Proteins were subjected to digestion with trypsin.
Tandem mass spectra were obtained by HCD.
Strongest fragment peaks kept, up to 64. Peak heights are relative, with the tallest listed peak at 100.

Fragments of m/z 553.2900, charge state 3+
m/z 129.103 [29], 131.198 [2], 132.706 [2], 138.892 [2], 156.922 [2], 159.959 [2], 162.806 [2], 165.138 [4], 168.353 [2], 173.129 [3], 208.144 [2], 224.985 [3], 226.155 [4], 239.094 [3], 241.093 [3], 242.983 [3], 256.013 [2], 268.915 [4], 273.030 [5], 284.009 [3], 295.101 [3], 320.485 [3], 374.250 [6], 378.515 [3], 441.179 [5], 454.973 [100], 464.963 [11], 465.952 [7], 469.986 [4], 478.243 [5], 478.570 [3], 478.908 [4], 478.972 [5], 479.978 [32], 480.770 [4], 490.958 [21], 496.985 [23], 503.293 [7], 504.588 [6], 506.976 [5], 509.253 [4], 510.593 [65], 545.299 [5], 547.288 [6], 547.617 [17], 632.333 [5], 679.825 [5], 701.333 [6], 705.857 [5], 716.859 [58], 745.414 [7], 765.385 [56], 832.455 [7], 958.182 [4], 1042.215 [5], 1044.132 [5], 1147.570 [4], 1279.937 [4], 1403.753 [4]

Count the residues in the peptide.
Number of residues: 14.

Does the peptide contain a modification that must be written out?
No, nothing to report.

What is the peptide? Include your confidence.
KPPMDEKSLEEARK [99%]

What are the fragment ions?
{"y_13+++": 510.593, "y_12++": 716.859, "y_13++": 765.385, "y_1-H2O": 129.103, "precursor-NH3+++": 547.617, "y_7": 832.455, "y_6": 745.414, "y_4": 503.293, "y_3": 374.250, "precursor-H2O+++": 547.288, "y_5": 632.333, "int PPMD": 441.179, "y_12+++": 478.243, "y_9++": 545.299, "b_2": 226.155, "b_2-H2O": 208.144}